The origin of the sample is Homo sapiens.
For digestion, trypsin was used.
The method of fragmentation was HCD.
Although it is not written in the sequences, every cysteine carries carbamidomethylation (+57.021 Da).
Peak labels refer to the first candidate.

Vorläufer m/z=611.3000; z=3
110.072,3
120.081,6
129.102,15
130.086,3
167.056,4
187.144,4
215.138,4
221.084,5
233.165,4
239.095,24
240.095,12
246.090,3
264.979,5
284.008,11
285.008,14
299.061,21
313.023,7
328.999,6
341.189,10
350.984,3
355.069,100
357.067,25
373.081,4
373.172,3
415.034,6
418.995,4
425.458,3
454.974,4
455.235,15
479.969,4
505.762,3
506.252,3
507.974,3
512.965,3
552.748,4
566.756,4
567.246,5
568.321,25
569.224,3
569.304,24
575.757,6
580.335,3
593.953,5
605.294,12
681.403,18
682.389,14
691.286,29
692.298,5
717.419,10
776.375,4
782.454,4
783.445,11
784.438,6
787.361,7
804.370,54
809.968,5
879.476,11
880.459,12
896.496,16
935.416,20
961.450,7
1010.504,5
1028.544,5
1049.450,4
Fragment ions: imm. H at 110.072; y1-H2O at 129.102; y1-NH3 at 130.086; y3 at 341.189; b3 at 373.172; y4 at 455.235; y9-NH3 2+ at 505.762; b11-H2O 2+ at 566.756; b11-NH3 2+ at 567.246; y5 at 568.321; b11 2+ at 575.757; precursor-NH3 3+ at 605.294; y6 at 681.403; b7 at 691.286; a8 at 776.375; y7 at 782.454; b8 at 804.370; y8-NH3 at 879.476; y8 at 896.496; b9 at 935.416; y9-NH3 at 1010.504; b10 at 1049.450
Candidate: KEDSSSGLMNTLLNGHK picked at isotope +1
Match confidence: 0.70
Other possibilities: KEDSSSGLMNTLLN[Deamidated]GHK, 0.20; something else, 0.10
Protein match: SWI/SNF-related matrix-associated actin-dependent regulator of chromatin subfamily E member 1-related (HMG20B, Q9P0W2); Protein positions: 157-173; Taxon: Homo sapiens; Precursor neutral mass: 1830.878 Da (M+1 peak)